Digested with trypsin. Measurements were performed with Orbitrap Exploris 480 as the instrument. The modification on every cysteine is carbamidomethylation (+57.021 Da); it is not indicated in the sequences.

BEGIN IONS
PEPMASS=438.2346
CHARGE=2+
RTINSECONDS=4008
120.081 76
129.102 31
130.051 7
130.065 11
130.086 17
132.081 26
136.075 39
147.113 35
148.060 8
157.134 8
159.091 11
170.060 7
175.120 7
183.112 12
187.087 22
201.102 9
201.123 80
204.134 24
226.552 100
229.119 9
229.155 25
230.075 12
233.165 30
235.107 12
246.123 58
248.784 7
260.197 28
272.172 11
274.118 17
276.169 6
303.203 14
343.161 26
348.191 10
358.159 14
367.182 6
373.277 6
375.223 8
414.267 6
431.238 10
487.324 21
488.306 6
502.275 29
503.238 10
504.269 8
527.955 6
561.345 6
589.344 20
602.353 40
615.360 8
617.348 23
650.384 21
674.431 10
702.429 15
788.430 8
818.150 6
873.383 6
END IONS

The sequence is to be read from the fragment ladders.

The precursor at m/z 438.2346 with charge 2+ has a neutral mass of 874.455 Da.

With water plus a proton (19.018) as the starting point, the y ladder from the C-terminus reads:
y1 147.113: +128.095 = K
y2 260.197: +113.084 = L/I
y3 373.277: +113.080 = L/I
y4 488.306: +115.029 = D
y5 602.353: +114.047 = N
y6 788.430: +186.077 = W
Delta (MH+ - last y): 87.03 = S

Assigned peptide SWNDLLK, theoretical mass 874.455 Da. Caveat: nothing in these steps tells L from I.

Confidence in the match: 99%
Fragment matches: 246.123 -> a2, 602.353 -> y5, 147.113 -> y1, 129.102 -> y1-H2O, 260.197 -> y2, 343.161 -> int(NDL), 274.118 -> b2, 130.086 -> y1-NH3, 159.091 -> imm(W), 788.430 -> y6, 488.306 -> y4, 373.277 -> y3